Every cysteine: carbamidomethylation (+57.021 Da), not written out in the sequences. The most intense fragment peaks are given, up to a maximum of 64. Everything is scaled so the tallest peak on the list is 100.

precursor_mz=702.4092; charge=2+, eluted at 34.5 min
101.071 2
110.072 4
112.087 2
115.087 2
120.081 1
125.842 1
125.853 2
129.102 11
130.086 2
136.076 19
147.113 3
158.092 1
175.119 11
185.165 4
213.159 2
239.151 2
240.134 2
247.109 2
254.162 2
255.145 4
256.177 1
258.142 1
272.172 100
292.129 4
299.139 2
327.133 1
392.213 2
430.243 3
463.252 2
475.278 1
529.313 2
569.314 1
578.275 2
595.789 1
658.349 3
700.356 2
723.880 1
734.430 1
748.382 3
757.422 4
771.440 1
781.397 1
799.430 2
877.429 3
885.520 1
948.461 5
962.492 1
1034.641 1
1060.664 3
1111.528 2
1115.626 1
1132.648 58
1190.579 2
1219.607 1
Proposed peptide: VRHVIEVLADPR (very likely, 90%)
Elemental formula: C62H106N20O17; Calculated mass: 1402.8045 Da; Share of listed intensity explained: 65%; Bond coverage: 5 of 11; Organism: Moorella thermoacetica
Peak assignments: y2 = 272.172; b10 = 1132.648; y1 = 175.119; H immonium = 110.072; y2-NH3 = 255.145; internal VI-CO = 185.165; y7 = 799.430; y2-H2O = 254.162; b2-NH3 = 239.151; R-NH3 immonium = 112.087; internal VI = 213.159; b6 = 734.430; b2 = 256.177; b10-NH3 = 1115.626; b4-NH3 = 475.278; y1-NH3 = 158.092

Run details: The sample is from Moorella thermoacetica ATCC 39073. Conditions of this sample: strain: ATCC 39073; material: spores; treatment: sporulation at 55 °C; medium: meat liver agar; extract: total spore protein extract. The digestion used trypsin. The spectra come from Exactive Plus, and fragmentation was by HCD.